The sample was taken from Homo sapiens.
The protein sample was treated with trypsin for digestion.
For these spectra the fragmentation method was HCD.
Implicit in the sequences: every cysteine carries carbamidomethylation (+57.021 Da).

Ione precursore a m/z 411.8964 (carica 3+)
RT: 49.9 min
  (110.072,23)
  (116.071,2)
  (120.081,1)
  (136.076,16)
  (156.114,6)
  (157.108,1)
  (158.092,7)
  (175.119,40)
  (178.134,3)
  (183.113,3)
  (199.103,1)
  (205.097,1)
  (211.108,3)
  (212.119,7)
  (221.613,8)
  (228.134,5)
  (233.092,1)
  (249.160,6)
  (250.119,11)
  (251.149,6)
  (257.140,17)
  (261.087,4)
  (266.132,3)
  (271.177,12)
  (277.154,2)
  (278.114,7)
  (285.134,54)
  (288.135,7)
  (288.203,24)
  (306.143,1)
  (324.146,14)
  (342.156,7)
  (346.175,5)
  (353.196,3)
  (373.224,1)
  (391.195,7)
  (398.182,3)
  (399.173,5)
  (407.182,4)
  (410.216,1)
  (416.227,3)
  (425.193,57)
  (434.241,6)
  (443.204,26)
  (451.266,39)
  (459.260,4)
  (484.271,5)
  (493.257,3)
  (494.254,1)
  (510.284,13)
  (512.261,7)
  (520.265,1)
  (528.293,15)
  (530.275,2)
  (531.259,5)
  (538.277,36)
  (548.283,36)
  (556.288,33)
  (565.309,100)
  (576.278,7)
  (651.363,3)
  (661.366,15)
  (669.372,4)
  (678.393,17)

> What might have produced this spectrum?
HFGTILNYLR, probability 0.99

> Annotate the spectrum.
ion	m/z
imm H	110.072
imm F	120.081
imm Y	136.076
y(1)-18	157.108
y(1)-17	158.092
y(1)	175.119
int(FG)	205.097
int(LN)	228.134
int(YL-28)	249.160
int(NY-28)	250.119
a(2)	257.140
y(2)-17	271.177
int(YL)	277.154
int(NY)	278.114
b(2)	285.134
int(FGT-18)	288.135
y(2)	288.203
int(FGT)	306.143
b(3)-18	324.146
b(3)	342.156
int(LNY)	391.195
b(4)-18	425.193
y(3)-17	434.241
b(4)	443.204
y(3)	451.266
a(5)	528.293
b(5)-18	538.277
y(4)-17	548.283
b(5)	556.288
y(4)	565.309
b(6)-18	651.363
y(5)-17	661.366
b(6)	669.372
y(5)	678.393

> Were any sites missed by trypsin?
Zero.

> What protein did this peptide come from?
BTB/POZ domain-containing adapter for CUL3-mediated RhoA degradation protein 1 (KCTD13, Q8WZ19), residues 92 to 101 (other genes whose proteins hold it: 2).